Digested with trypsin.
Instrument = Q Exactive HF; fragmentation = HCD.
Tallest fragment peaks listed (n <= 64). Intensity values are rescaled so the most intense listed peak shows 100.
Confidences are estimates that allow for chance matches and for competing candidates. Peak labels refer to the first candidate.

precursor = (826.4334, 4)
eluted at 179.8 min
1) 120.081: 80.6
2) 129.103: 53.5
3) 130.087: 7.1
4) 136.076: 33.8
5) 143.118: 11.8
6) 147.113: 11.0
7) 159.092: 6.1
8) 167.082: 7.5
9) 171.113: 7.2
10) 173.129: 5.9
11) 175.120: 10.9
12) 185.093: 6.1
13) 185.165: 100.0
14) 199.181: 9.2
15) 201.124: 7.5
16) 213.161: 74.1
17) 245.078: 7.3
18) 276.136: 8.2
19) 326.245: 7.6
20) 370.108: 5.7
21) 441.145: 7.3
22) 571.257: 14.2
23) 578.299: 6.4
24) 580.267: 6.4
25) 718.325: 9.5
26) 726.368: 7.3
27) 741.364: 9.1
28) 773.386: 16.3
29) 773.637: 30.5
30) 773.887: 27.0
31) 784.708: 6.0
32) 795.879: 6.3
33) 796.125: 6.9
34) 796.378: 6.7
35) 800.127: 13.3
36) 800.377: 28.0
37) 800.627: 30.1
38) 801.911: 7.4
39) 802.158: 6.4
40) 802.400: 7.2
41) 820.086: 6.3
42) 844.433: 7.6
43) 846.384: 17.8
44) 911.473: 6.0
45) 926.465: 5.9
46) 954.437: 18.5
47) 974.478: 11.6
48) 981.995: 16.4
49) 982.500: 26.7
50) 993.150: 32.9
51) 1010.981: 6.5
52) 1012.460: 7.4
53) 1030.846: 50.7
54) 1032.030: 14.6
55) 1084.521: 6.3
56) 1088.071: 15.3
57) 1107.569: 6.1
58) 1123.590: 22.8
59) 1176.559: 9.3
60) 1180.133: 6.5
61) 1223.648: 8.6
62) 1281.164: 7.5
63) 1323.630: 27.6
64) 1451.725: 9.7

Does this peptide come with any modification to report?
Yes, specifically carbamidomethylation on C27.

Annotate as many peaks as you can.
120.081 → F immonium
129.103 → y1-H2O
130.087 → y1-NH3
136.076 → Y immonium
143.118 → internal LG-CO
147.113 → y1
171.113 → internal LG
185.165 → a2
201.124 → y2-NH3
213.161 → b2
245.078 → internal DE
276.136 → internal FQ
326.245 → b3
578.299 → y5
726.368 → y13²⁺
741.364 → y6
773.386 → y28⁴⁺
773.637 → y28⁴⁺ isotope
773.887 → y28⁴⁺ 2nd isotope
844.433 → y15²⁺
911.473 → y8
981.995 → y17²⁺
982.500 → y9
993.150 → y27³⁺
1030.846 → y28³⁺
1088.071 → y19²⁺
1123.590 → y20²⁺
1180.133 → y21²⁺
1223.648 → y22²⁺
1281.164 → y23²⁺
1323.630 → y12
1451.725 → y13

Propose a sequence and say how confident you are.
VLLGDDEDSLALVFQHVKPEDAGLYTC[+57.0215]VAK 99%